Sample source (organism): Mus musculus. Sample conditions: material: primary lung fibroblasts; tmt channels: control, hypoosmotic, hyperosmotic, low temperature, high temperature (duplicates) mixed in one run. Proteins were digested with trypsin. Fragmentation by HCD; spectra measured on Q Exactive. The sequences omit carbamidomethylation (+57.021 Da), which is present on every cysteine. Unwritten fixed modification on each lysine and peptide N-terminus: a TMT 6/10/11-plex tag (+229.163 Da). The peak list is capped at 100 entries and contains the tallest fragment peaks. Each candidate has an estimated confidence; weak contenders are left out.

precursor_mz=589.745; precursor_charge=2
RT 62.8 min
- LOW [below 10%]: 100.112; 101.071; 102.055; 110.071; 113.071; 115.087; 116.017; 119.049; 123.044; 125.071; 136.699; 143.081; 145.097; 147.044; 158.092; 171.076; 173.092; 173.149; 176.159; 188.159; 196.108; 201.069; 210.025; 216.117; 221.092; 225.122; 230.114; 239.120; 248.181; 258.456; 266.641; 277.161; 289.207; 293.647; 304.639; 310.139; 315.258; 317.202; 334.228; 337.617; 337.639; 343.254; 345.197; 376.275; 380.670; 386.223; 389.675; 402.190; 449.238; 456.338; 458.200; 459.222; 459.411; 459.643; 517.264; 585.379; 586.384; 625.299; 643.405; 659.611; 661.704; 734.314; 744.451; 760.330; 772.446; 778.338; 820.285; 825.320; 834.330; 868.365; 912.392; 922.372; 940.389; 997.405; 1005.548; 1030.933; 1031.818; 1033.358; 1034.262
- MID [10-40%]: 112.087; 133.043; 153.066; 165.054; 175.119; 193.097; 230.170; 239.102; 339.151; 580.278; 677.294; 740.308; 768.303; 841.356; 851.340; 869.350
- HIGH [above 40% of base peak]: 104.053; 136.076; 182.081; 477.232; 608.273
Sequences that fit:
#1 SCMCTAGY (prob. 0.99)
Mods: only the fixed ones; Chemical formula: C44[13C]4H76N11[15N]O16S3; Calculated monoisotopic mass: 1177.4769 Da; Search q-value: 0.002; Residues whose order the peaks leave open: none
Labelled peaks:
104.05: immonium M
133.04: immonium C(cam)
136.08: immonium Y
145.10: int. TA-CO
173.09: int. TA
182.08: y1
221.09: y2-H2O
230.11: int. TAG
230.17: whole tag
239.10: y2
289.21: a1
310.14: y3
317.20: b1
449.24: a2
459.22: b2-H2O
477.23: b2
580.28: a3
608.27: b3
740.31: a4
768.30: b4
841.36: a5
851.34: b5-H2O
869.35: b5
912.39: a6
922.37: b6-H2O
940.39: b6
997.41: b7